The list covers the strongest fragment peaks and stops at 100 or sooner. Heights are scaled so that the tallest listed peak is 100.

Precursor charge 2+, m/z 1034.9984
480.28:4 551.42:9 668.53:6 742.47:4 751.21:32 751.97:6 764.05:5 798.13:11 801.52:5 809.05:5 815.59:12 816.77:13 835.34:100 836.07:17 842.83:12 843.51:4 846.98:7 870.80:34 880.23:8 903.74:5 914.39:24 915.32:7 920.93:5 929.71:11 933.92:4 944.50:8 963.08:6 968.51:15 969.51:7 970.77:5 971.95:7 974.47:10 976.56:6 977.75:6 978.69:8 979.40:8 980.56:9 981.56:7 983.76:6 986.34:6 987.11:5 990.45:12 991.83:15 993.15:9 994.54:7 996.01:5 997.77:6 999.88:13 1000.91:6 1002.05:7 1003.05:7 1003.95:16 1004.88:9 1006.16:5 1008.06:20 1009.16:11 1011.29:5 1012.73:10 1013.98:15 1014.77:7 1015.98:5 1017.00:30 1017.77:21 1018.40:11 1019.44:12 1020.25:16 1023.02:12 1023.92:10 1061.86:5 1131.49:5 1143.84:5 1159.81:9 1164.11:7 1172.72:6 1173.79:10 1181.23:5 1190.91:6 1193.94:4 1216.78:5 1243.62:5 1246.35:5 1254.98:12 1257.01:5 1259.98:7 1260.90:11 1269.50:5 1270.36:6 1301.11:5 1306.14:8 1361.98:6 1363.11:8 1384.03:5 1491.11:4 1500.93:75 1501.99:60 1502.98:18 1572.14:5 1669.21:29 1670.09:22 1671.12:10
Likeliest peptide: ELSAPAPGSSDLEFSSTFAR, almost certain, 99%
Modified residues: none; Precursor error: +3.5 ppm; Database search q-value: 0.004; Order not fixed by the main ion series: P5-A6, P7-S9, S15-R20
Fragment annotation:
m/z 835.34: y16++
m/z 1500.93: y14
m/z 1501.99: y14 isotope
m/z 870.80: y17++
m/z 751.21: y14++
m/z 1669.21: y16
m/z 914.39: y18++
m/z 1670.09: y16 isotope
m/z 1254.98: b13
m/z 815.59: y7
m/z 1012.73: b11
m/z 551.42: b6-H2O
m/z 944.50: y8
m/z 1259.98: y11
m/z 1172.72: y10
m/z 668.53: y6
m/z 1384.03: b14-H2O
m/z 970.77: y19++

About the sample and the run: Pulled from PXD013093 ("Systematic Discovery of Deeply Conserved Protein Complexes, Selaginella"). The material is from Selaginella moellendorffii. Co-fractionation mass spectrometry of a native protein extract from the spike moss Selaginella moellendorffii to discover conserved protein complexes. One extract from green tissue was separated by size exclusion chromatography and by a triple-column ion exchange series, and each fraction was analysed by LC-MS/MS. Protein cleavage by trypsin. Instrument of acquisition: Orbitrap Fusion Lumos. The fragment scans are low resolution (about ±0.5 m/z).